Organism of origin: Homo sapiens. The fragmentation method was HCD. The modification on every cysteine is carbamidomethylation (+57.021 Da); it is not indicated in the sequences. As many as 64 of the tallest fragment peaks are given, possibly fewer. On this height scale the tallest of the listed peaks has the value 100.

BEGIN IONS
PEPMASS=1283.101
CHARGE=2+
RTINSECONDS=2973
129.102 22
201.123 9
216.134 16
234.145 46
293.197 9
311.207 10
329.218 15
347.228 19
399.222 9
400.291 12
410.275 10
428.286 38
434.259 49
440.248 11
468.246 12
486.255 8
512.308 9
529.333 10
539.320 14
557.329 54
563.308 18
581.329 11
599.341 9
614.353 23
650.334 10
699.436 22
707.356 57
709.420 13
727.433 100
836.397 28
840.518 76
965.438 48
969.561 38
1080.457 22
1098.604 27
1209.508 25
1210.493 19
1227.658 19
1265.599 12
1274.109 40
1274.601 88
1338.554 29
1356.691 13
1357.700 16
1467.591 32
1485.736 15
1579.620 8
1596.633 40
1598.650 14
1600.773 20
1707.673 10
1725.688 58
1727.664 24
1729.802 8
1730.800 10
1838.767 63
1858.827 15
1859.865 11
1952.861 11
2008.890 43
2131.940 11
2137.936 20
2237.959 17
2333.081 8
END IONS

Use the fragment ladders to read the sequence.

For the precursor at m/z 1283.101 in charge state 2+, the neutral mass is 2564.187 Da.

Here is the y series, read from the C-terminus and starting from water plus a proton (19.018):
y2 234.145: +215.127 = possibly K + S (order not shown)
y3 347.228: +113.083 = L/I
y4 434.259: +87.031 = S
y5 563.308: +129.049 = E
y6 650.334: +87.026 = S
y7 707.356: +57.022 = G
y8 836.397: +129.041 = E
y9 965.438: +129.041 = E
y10 1080.457: +115.019 = D
y11 1209.508: +129.051 = E
y12 1338.554: +129.046 = E
y13 1467.591: +129.037 = E
y14 1596.633: +129.042 = E
y15 1725.688: +129.055 = E
y16 1838.767: +113.079 = L/I
y18 2008.890: +170.123 = possibly A + V, or G + L/I (order not shown)
y19 2137.936: +129.046 = E
MH+ exceeds the last y ion by 427.26, corresponding to an unresolved gap

b ladder as read from the N-terminus, with a proton (1.007) as the base:
b2 216.134: +215.127 = possibly K + S (order not shown)
b3 329.218: +113.084 = L/I
b4 428.286: +99.068 = V
b5 557.329: +129.043 = E
b6 614.353: +57.024 = G
b7 727.433: +113.080 = L/I
b8 840.518: +113.085 = L/I
b9 969.561: +129.043 = E
b10 1098.604: +129.043 = E
b11 1227.658: +129.054 = E
b12 1356.691: +129.033 = E
b13 1485.736: +129.045 = E
b14 1600.773: +115.037 = D
b15 1729.802: +129.029 = E
b16 1858.827: +129.025 = E
b(n) 2131.940: +273.113 = possibly C(+57.02) + L/I, or S + W (order not shown)

These steps get as far as [215.127 Da]LVEGLLEEEEEDEEGSESL[215.127 Da], leaving the gaps open. Each L may be isoleucine.

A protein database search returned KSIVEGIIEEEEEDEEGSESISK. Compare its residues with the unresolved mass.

- KS: calculated 215.127, observed 215.127
- SK: calculated 215.127, observed 215.127
The peptide's calculated mass is 2564.186 Da.

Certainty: high, 99%
Ions assigned: 129.102 -> y1-H2O, 201.123 -> int(SI), 216.134 -> b2, 234.145 -> y2, 311.207 -> b3-H2O, 329.218 -> b3, 347.228 -> y3, 399.222 -> int(IVEG), 400.291 -> a4, 410.275 -> b4-H2O, 428.286 -> b4, 434.259 -> y4, 529.333 -> a5, 539.320 -> b5-H2O, 557.329 -> b5, 563.308 -> y5, 614.353 -> b6, 650.334 -> y6, 699.436 -> a7, 707.356 -> y7, 709.420 -> b7-H2O, 727.433 -> b7, 836.397 -> y8, 840.518 -> b8, 965.438 -> y9, 969.561 -> b9, 1080.457 -> y10, 1098.604 -> b10, 1209.508 -> y11, 1227.658 -> b11, 1274.109 -> p-H2O²⁺, 1274.601 -> p-NH3²⁺, 1338.554 -> y12, 1356.691 -> b12, 1357.700 -> b12 isotope, 1467.591 -> y13, 1485.736 -> b13, 1579.620 -> y14-NH3, 1596.633 -> y14, 1600.773 -> b14, 1707.673 -> y15-H2O, 1725.688 -> y15, 1729.802 -> b15, 1730.800 -> b15 isotope, 1838.767 -> y16, 1858.827 -> b16, 2008.890 -> y18, 2131.940 -> b19, 2137.936 -> y19